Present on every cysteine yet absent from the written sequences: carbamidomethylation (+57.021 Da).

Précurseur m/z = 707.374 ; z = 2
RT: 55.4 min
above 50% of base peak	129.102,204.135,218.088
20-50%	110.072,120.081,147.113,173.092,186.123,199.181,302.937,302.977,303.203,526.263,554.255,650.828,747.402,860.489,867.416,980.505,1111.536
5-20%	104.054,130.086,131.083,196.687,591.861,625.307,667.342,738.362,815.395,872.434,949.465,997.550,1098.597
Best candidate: ISDTHLAEIMVGK
Reliability: 0.99
PTMs: none
Chemical formula: C61H104N16O20S
Matched intensity: 64%
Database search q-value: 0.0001
Protein: Spindlin-3 (SPIN3, Q5JUX0)
Location: 119-131
Fragment matches: [(147.113, "y1 +K"), (204.135, "y2 +G"), (303.203, "y3 +V"), (747.402, "y7"), (860.489, "y8 +L"), (997.550, "y9 +H"), (1098.597, "y10 +T"), (650.828, "y12++ +SD"), (554.255, "b5"), (667.342, "b6 +L"), (867.416, "b8 +AE"), (980.505, "b9 +I"), (1111.536, "b10 +M"), (129.102, "y1-H2O"), (130.086, "y1-NH3"), (186.123, "y2-H2O"), (625.307, "b12-H2O++"), (526.263, "a5"), (104.054, "imm. M"), (110.072, "imm. H")]

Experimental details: The biological source of the sample is Homo sapiens. Sample details: strain: HEK293; material: cells; extract: FLAG immunoprecipitation. Protein digestion was performed with trypsin. The spectra come from Q Exactive HF, and fragmentation was by HCD.